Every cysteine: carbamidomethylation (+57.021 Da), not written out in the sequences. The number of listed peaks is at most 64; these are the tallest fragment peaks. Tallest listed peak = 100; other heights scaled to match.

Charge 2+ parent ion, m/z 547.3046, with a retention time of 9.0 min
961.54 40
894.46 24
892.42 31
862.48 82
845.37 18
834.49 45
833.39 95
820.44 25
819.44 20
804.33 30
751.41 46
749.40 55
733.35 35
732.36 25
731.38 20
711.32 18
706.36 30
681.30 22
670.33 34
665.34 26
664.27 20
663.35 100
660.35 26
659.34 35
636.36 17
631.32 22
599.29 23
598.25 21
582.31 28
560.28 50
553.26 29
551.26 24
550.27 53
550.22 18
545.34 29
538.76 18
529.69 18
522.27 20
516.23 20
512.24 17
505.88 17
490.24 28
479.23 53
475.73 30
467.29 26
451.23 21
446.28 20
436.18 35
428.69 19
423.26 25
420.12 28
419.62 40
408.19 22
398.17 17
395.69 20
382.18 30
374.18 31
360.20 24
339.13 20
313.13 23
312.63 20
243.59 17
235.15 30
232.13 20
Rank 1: AKPAFYAIVN
Assignment confidence: 0.55
Fragment assignments:
- b8, 862.48
- b7, 749.40
- a8, 834.49
- b9, 961.54
- b6-H2O, 660.35
- b7-NH3, 732.36
- y8, 894.46
- b7-H2O, 731.38
- y2, 232.13

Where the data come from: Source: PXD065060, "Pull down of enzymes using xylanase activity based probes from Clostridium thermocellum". Sample source (organism): Acetivibrio thermocellus DSM 2360. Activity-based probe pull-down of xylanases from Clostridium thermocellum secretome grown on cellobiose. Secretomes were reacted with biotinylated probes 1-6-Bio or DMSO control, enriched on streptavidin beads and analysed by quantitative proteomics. Recorded for this sample: strain: DSM 2360; material: secretome; medium: MTC medium with cellobiose. For digestion, trypsin was used. Run on timsTOF HT.